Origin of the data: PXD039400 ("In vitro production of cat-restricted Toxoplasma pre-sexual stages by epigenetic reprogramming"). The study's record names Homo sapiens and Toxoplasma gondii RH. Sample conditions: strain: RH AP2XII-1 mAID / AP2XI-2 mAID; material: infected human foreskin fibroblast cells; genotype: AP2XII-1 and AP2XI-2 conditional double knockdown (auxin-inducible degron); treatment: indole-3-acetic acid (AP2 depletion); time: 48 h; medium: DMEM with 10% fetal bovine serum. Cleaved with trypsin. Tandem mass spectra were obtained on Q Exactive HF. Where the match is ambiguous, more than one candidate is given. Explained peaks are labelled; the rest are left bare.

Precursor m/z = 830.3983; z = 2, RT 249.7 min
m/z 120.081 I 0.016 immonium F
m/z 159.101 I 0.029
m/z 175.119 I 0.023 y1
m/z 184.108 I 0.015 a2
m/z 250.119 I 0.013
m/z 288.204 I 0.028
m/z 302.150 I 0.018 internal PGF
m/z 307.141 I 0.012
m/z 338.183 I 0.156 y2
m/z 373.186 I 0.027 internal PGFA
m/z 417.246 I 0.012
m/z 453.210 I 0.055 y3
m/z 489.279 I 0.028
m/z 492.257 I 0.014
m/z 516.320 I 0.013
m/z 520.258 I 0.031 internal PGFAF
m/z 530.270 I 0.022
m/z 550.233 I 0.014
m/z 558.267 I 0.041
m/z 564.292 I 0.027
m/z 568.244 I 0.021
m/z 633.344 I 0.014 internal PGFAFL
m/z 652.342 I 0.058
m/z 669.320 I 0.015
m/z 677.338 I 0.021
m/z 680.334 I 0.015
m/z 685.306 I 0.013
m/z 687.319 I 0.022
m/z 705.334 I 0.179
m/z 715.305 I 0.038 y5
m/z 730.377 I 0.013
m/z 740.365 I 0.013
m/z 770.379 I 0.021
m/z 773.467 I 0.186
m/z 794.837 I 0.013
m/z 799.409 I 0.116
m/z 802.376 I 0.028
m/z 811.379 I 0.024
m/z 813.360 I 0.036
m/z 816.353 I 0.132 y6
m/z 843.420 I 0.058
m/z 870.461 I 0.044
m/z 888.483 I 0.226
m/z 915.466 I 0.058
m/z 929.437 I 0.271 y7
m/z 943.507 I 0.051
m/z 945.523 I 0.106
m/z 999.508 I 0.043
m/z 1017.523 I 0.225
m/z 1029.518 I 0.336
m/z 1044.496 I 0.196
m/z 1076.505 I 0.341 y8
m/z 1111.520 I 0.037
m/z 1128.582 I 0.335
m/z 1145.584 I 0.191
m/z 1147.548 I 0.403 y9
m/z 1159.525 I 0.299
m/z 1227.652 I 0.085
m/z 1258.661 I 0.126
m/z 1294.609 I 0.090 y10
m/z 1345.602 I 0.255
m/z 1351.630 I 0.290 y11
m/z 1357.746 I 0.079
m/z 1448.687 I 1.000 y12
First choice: NPPGFAFLTFDDYR
Confidence: 99%
Mods: none
Elemental formula: C79H106N18O22
Calculated monoisotopic mass: 1658.7729 Da
Cleavages seen: 11 of 13
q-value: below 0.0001
Observed mass: 1658.782 Da
Residues whose order the peaks leave open: N1-P2, F10-D11